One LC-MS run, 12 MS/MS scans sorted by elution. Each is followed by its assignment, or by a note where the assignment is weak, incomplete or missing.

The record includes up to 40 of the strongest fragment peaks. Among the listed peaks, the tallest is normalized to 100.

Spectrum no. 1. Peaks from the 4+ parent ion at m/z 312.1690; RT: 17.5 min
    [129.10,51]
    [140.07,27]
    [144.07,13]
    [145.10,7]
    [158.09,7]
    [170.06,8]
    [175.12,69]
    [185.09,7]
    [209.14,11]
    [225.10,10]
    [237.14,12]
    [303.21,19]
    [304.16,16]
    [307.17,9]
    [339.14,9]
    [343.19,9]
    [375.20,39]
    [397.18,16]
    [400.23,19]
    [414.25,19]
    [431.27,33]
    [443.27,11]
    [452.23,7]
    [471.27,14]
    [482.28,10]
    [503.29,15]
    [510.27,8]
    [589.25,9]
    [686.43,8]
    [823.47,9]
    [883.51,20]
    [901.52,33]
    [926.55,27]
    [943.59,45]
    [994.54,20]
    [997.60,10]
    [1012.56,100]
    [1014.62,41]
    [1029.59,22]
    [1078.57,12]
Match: unknown

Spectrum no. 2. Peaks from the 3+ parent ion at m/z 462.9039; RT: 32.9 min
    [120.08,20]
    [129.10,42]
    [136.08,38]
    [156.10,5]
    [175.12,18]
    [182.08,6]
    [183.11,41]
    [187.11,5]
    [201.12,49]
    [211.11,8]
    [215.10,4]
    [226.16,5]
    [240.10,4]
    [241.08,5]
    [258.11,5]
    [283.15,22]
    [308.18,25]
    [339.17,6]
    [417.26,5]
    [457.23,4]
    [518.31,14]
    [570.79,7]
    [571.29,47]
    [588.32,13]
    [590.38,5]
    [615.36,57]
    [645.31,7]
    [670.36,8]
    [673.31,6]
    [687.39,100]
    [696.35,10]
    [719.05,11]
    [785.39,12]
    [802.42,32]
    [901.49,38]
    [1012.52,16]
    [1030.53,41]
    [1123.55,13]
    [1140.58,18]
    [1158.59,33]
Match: EVQEVDVGARER (99%)
Modifications: none
Molecular formula: C56H95N19O22
Explained intensity: 52%
Residues the ladder does not order: E1-V2, G8-E11
Matched peaks: y1 175.12; int VD-CO 187.11; a2 201.12; b2-H2O 211.11; int VD 215.10; int QE-H2O 240.10; int QE 258.11; b3-H2O 339.17; p-NH3+++ 457.23; y10-H2O++ 570.79; y5 588.32; y6-NH3 670.36; y6 687.39; y7-NH3 785.39; y7 802.42; y8 901.49; y9-H2O 1012.52; y9 1030.53; y10-H2O 1140.58; y10 1158.59

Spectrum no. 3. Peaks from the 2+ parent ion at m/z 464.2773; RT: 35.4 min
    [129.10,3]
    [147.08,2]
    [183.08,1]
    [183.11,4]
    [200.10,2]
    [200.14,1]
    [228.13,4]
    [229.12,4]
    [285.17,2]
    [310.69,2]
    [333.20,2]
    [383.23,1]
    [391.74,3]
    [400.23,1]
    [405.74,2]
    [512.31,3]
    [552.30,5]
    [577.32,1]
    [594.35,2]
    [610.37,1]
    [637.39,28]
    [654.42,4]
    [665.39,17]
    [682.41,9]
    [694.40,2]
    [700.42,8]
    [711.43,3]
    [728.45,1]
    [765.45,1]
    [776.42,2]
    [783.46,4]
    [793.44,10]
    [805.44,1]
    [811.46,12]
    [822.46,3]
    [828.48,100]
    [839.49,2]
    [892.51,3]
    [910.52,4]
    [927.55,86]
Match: no reliable match

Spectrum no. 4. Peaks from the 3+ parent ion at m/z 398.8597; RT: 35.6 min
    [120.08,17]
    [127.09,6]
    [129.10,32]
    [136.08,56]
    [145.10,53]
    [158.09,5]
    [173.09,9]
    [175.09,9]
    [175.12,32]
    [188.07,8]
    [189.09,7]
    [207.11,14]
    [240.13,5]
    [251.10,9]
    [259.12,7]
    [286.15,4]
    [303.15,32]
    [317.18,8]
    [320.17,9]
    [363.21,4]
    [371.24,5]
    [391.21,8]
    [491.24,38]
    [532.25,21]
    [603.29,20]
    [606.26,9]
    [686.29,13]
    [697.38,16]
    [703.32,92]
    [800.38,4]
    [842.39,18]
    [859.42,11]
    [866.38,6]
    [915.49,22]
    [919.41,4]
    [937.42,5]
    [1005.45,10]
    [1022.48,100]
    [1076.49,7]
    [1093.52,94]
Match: unassigned

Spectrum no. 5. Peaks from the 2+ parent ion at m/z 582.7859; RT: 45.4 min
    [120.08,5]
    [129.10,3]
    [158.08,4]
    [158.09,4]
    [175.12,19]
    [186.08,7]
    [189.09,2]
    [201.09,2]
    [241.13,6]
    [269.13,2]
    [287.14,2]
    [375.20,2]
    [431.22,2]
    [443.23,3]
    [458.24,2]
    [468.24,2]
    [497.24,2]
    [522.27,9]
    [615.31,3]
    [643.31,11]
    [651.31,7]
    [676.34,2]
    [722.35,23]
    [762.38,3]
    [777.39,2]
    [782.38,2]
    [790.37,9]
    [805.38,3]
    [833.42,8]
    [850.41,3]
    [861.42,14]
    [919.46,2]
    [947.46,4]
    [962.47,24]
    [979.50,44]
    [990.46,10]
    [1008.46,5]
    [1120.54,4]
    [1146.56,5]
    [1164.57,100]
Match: SNGLRDFAER (55%)
Matched peaks: imm. F 120.08; y1-NH3 158.09; y1 175.12; y2-NH3 287.14; y3 375.20; b8++ 431.22; y4 522.27; b6 643.31; b7 790.37; b8 861.42; a9 962.47; b9 990.46; p 1164.57

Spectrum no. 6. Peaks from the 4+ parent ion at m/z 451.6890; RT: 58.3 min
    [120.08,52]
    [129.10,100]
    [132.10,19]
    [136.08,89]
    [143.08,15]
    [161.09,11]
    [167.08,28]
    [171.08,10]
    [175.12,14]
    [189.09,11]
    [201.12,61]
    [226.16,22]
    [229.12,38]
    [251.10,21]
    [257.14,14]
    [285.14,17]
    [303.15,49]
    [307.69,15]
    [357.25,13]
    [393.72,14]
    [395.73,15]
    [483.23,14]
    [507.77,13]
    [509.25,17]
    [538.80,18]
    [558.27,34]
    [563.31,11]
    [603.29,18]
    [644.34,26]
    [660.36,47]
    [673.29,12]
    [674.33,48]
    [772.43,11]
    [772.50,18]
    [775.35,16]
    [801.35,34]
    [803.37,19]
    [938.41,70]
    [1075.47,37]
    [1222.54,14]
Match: STDDYFHHQDGYRY (99%)
Modifications: none
Molecular formula: C80H102N22O27
Explained intensity: 34%
Residues the ladder does not order: S1-T2, D3-Y5, G11-Y14
Matched peaks: imm. F 120.08; imm. Y 136.08; a2 161.09; b2-H2O 171.08; b2 189.09; y4 558.27; y5 673.29; y6 801.35; y7 938.41; y8 1075.47; y9 1222.54

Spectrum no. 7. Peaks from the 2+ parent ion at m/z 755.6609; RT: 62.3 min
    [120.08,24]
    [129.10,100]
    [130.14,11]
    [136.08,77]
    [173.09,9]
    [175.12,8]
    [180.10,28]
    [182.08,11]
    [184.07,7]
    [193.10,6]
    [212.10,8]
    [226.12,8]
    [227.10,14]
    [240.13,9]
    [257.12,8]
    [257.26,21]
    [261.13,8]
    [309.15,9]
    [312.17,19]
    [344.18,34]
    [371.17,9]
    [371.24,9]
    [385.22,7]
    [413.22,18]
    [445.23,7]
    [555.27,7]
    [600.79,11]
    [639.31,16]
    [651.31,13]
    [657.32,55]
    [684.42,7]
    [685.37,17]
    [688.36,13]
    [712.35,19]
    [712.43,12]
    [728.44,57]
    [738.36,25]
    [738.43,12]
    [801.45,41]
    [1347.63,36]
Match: no reliable match

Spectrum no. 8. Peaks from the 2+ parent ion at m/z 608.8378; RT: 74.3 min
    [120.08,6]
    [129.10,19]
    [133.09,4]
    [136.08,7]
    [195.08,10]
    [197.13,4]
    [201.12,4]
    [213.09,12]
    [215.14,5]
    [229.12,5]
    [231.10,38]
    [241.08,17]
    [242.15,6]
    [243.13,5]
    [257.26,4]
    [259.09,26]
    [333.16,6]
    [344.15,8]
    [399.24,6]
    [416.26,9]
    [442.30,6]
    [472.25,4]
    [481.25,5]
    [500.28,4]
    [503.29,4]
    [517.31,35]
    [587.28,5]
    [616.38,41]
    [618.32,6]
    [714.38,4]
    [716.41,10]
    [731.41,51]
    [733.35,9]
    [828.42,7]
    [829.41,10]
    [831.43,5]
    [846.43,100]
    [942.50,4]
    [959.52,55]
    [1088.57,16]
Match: none found

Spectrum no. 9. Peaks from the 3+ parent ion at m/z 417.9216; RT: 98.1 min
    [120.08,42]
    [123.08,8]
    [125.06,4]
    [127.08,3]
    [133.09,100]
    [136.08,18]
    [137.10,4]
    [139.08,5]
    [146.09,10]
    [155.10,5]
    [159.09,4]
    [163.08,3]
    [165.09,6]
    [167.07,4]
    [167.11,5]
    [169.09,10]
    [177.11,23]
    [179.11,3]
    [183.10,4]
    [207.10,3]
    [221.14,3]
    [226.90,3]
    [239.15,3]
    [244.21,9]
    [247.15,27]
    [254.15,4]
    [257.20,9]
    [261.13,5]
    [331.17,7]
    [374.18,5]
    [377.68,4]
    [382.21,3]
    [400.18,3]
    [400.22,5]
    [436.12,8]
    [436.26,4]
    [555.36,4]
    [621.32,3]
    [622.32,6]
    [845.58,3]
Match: unidentified

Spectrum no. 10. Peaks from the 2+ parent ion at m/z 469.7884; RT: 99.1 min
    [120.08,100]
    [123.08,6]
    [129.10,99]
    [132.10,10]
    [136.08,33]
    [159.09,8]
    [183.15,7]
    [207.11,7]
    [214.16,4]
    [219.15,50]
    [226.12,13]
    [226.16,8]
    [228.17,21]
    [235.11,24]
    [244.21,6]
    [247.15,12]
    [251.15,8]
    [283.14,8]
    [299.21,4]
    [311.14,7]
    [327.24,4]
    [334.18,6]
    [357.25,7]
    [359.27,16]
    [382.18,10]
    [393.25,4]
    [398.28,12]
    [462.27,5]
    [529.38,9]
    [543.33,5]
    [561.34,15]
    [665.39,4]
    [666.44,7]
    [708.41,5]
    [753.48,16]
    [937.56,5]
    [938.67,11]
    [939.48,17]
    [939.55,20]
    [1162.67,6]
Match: VFYAVKVL (85%)
Modifications: none
Molecular formula: C48H75N9O10
Explained intensity: 43%
Residues the ladder does not order: V1-F2, Y3-V5
Matched peaks: imm. F 120.08; y1 132.10; imm. Y 136.08; a2 219.15; b2 247.15; int AVK 299.21; int VKV 327.24; int YAV 334.18; y3 359.27; int FYA 382.18; int AVKV 398.28; int YAVK 462.27; b6 708.41

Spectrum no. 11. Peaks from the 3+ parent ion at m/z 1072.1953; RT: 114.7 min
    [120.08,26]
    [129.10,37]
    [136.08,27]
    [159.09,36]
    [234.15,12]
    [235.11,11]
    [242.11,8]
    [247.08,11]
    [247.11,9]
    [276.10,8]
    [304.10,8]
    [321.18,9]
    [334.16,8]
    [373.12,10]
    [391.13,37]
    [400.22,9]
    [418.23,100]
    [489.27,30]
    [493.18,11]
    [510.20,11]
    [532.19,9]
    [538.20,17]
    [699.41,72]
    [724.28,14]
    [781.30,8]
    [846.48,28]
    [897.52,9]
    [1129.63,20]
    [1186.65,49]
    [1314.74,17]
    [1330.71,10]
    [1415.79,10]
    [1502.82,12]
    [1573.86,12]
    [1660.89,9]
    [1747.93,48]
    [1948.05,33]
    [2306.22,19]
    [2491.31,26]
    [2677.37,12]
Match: unknown

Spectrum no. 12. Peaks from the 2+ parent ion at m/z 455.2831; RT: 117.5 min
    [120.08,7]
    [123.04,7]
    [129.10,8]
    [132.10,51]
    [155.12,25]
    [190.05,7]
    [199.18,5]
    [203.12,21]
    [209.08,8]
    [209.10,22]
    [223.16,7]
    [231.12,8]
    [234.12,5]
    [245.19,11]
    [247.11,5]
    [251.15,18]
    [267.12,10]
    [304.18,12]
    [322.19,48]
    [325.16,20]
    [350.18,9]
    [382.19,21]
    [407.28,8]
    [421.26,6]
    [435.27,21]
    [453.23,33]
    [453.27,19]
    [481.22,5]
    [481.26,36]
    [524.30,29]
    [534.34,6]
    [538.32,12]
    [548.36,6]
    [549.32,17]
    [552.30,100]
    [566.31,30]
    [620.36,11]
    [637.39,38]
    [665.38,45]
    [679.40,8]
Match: VMLHALLI (90%)
Modifications: none
Molecular formula: C43H76N10O9S
Explained intensity: 63%
Residues the ladder does not order: V1-M2, L3-H4
Matched peaks: y1 132.10; a2 203.12; b2 231.12; y2 245.19; int LHA 322.19; int MLH 382.19; int LHAL 435.27; int MLHA 453.23; a4 453.27; b4 481.26; a5 524.30; b5 552.30; a6 637.39; b6 665.38

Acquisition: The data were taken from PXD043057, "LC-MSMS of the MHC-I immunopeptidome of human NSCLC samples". The sample material stems from Homo sapiens. Conditions of this sample: material: lung tumor tissue; clinical group: non-small cell lung carcinoma; extract: MHC class I immunoprecipitation (W6/32), eluted peptides. No digest: the peptides were measured without adding a protease. These spectra were measured on orbitrap.